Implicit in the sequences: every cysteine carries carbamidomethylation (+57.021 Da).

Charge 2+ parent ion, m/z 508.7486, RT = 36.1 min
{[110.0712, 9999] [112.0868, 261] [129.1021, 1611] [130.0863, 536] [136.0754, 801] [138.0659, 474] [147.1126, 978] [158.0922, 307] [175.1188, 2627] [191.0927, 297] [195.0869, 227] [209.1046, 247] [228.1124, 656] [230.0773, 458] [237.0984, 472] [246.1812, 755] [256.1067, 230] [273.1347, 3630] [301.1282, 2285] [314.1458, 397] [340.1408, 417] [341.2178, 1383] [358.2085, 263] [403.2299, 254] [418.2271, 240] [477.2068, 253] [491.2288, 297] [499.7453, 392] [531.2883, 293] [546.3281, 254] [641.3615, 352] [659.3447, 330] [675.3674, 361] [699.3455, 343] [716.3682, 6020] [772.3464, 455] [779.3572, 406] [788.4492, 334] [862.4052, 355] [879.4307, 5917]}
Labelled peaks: 175.1188 [y1+ +R], 403.2299 [y3+ +ID], 531.2883 [y4+ +Q], 659.3447 [y5+ +Q], 716.3682 [y6+ +G], 879.4307 [y7+ +Y], 301.1282 [b2+ +HY], 158.0922 [y1-NH3+], 699.3455 [y6-NH3+], 862.4052 [y7-NH3+], 340.1408 [b3-H2O+], 273.1347 [a2+], 499.7453 [parent-H2O++], 314.1458 [internal GQQ], 477.2068 [internal YGQQ], 110.0712 [imm(H)], 112.0868 [imm(R-NH3)], 136.0754 [imm(Y)]
Shortlist:
1) HYGQQIDR [99%]
Modified residues: none; Formula: C43H65N15O14; Monoisotopic mass: 1015.4835 Da; Error: -0.9 ppm; Backbone bonds with an ion: 6 of 7; From protein: Zinc phosphodiesterase ELAC protein 2 (Elac2, Q80Y81); Location: 523-530; Taxon: Mus musculus; Precursor neutral mass: 1015.483 Da; Order not shown by the fragments: I6-D7

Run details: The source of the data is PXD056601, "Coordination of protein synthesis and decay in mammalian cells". Sampled organism(s): Mus musculus. For digestion, trypsin was used. For these measurements the instrument was Orbitrap Exploris 480 and fragmentation was done by HCD.